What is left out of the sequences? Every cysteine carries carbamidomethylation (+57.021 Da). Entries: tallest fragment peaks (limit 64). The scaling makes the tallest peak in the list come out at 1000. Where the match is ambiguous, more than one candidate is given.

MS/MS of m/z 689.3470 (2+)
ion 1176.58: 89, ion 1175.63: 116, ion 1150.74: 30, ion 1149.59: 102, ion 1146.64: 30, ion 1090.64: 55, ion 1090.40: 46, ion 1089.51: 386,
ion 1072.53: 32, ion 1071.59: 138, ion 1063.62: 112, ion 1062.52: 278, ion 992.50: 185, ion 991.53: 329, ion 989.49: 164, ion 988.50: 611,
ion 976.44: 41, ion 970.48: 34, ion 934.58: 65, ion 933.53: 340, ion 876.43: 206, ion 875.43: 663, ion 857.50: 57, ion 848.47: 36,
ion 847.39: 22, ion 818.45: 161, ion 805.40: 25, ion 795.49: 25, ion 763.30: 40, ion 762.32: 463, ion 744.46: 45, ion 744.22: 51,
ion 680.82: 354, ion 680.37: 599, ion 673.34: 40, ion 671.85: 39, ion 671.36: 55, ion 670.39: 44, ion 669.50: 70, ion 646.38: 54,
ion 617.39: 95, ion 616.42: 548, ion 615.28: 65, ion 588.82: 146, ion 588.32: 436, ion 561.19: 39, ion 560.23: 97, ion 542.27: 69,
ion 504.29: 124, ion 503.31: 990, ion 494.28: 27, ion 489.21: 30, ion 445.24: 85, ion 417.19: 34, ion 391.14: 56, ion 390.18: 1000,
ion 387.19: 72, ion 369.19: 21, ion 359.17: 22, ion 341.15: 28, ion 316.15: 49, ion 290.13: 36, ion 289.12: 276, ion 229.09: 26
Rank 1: AMLEDMAILTGGR (near certain)
Chemical formula: C57H100N16O19S2; Precursor mass error: +0.2 ppm; Intensity explained: 82%; Cleavages seen: 9 of 12; Organism: Acidithiobacillus caldus; Order taken from the database: A1-M2, M6-A7, G12-R13
Annotation:
y3 289.12
b3 316.15
y4 390.18
y4 M+1 391.14
a4 417.19
b4 445.24
y5 503.31
y5 M+1 504.29
b5-H2O 542.27
b5 560.23
b5 M+1 561.19
y11^2 588.32
y6 616.42
y6 M+1 617.39
y7-H2O 669.50
b6-H2O 673.34
prec-H2O^2 680.37
b7-H2O 744.22
b7 762.32
b7 M+1 763.30
y8 818.45
a8 847.39
b8-H2O 857.50
b8 875.43
b8 M+1 876.43
y9 933.53
y9 M+1 934.58
b9-H2O 970.48
b9 988.50
b9 M+1 989.49
y10 1062.52
y10 M+1 1063.62
b10-H2O 1071.59
b10-H2O M+1 1072.53
b10 1089.51
b10 M+1 1090.40
b11 1146.64
y11 1175.63
y11 M+1 1176.58

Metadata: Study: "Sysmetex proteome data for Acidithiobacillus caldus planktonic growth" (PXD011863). This sample is of Acidithiobacillus caldus origin. Experimental condition: material: planktonic cells. Digestion of the proteins employed trypsin. Instrument used: LTQ Orbitrap Elite. Expect fragment mass errors of up to 0.5 m/z.